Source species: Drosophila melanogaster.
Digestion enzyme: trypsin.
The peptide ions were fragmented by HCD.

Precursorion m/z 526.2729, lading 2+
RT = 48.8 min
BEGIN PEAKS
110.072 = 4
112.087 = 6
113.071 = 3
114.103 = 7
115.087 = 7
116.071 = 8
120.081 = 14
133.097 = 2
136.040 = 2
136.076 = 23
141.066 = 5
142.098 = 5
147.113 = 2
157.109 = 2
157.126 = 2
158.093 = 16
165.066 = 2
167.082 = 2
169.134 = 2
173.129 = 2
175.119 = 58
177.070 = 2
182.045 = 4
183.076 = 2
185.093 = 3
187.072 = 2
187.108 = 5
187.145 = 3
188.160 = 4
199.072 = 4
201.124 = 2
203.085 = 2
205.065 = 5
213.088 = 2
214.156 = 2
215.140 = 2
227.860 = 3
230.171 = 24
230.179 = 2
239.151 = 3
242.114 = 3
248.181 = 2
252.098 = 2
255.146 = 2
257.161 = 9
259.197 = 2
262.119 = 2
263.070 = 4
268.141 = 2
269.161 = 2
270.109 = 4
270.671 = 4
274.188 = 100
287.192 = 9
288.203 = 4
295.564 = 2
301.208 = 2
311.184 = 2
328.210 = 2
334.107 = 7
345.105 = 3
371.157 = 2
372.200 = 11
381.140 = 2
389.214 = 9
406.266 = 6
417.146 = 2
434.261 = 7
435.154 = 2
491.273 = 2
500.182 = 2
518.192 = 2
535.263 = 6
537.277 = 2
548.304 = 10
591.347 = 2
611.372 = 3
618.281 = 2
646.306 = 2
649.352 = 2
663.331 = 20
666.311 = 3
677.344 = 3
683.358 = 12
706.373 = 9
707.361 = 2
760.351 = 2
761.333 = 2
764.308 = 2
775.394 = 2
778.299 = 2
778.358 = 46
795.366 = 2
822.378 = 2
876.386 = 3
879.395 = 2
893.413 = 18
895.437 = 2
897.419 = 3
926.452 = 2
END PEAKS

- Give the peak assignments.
  175.119 y1 +R
274.188 y2 +V
389.214 y3 +D
618.281 y5 +ND
287.192 b1 +[TMT6plex]-G
434.261 b2 +F
548.304 b3 +N
663.331 b4 +D
778.358 b5 +D
157.109 y1-18
158.093 y1-17
257.161 y2-17
646.306 b4-17
760.351 b5-18
761.333 b5-17
259.197 a1
406.266 a2
262.119 internal FN
345.105 internal NDD
112.087 Imm-R-17
120.081 Imm-F
230.171 tag ion

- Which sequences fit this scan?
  {"[TMT6plex]-GFNDDVR": 0.99}

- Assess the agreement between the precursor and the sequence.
  We calculate m/z 526.2721, so the error is +1.5 ppm.

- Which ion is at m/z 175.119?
  The peak at m/z 175.119 belongs to y1, i.e. the last residue (R), charge 1+.